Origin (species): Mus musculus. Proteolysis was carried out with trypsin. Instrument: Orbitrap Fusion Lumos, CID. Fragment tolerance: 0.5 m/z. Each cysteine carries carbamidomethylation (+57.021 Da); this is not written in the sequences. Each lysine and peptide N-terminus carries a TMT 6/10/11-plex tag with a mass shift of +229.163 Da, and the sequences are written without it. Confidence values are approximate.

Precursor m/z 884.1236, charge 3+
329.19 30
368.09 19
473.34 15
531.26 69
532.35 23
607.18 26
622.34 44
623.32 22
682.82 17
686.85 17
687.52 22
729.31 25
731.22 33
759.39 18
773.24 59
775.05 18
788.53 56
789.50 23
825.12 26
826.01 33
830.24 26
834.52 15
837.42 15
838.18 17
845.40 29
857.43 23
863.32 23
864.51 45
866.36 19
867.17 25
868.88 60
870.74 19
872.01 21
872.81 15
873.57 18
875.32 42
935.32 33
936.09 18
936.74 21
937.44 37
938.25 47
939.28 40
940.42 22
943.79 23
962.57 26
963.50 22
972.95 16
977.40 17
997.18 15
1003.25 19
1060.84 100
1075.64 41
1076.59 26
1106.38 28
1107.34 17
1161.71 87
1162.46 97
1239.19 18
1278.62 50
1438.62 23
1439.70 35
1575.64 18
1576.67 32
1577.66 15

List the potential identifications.
VPPVLQVLHCGDESMLDIGGER (high)

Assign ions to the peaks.
b1 (329.19), y5 (531.26), y5 13C (532.35), b9^2+ (607.18), b4 (622.34), b4 13C (623.32), b10^2+ (686.85), y7 (759.39), b12^2+ (773.24), y21^3+ (775.05), y14^2+ (788.53), b13^2+ (837.42), b14-H2O^2+ (872.01), b15-H2O^2+ (937.44), b7 (962.57), y9 (977.40), b16^2+ (1003.25), b17^2+ (1060.84), b8 (1075.64), b8 13C (1076.59), y10 (1106.38), y10 13C (1107.34), y21^2+ (1161.71), y12 (1278.62), y13 (1438.62), y14 (1575.64)

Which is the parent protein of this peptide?
Probable ATP-dependent RNA helicase DDX41 (Ddx41, Q91VN6), residues 559 to 580.

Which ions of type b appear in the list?
b1, b4, b7, b8, b9, b10, b12, b13, b16 and b17.

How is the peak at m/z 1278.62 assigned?
Peak at m/z 1278.62, assigned y12: the last 12 residues (GDESMLDIGGER), charge 1+.